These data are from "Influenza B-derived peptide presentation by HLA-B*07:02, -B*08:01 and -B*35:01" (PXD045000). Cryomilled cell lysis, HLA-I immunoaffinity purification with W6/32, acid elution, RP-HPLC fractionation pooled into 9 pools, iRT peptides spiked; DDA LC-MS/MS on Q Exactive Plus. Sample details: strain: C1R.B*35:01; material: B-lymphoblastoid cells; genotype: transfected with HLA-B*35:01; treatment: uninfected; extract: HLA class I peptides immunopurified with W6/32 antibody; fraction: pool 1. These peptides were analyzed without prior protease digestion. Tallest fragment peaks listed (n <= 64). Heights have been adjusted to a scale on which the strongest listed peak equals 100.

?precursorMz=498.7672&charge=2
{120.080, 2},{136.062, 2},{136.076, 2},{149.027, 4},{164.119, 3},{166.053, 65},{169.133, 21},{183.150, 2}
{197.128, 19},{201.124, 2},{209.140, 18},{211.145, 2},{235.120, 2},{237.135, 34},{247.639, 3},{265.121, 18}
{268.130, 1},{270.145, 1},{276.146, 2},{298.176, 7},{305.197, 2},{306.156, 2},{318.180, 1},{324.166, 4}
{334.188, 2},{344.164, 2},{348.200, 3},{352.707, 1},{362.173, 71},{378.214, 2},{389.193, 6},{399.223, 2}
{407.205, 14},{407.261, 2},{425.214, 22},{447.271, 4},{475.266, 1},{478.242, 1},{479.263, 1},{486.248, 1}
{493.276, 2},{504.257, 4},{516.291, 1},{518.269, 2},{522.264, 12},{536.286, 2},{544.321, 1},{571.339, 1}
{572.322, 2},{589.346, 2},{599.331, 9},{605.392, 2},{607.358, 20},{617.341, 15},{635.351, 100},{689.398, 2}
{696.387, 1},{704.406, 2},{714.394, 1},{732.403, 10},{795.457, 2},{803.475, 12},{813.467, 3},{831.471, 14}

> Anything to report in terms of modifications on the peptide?
Yes, the peptide carries oxidation on M9.

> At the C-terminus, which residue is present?
Methionine, symbol M.

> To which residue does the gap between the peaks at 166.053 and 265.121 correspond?
Measured gap 99.068 versus residue mass 99.068: a match to valine (V).

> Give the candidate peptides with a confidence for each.
HVSTPLPVM(ox) (high, 99%)

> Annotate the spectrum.
166.053 is y(1), 265.121 is y(2), 362.173 is y(3), 237.135 is b(2), 324.166 is b(3), 425.214 is b(4), 522.264 is b(5), 635.351 is b(6), 318.180 is b(6) 2+, 732.403 is b(7), 831.471 is b(8), 201.124 is y(2)-CH4SO, 298.176 is y(3)-CH4SO, 344.164 is y(3)-H2O, 696.387 is y(7)-CH4SO, 795.457 is y(8)-CH4SO, 306.156 is b(3)-H2O, 407.205 is b(4)-H2O, 504.257 is b(5)-H2O, 617.341 is b(6)-H2O, 714.394 is b(7)-H2O, 813.467 is b(8)-H2O, 209.140 is a(2), 607.358 is a(6), 704.406 is a(7), 803.475 is a(8), 169.133 is int. PV-CO, 183.150 is int. PL-CO, 197.128 is int. PV, 211.145 is int. PL, 399.223 is int. STPL

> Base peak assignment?
The ion b(6) gives the peak at m/z 635.351; it corresponds to the first 6 residues (HVSTPL), charge 1+.

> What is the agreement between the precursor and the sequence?
The calculated m/z is 498.7628, so the error is +8.9 ppm.

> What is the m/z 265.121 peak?
The peak at m/z 265.121 belongs to y(2), i.e. the last 2 residues (VM), charge 1+.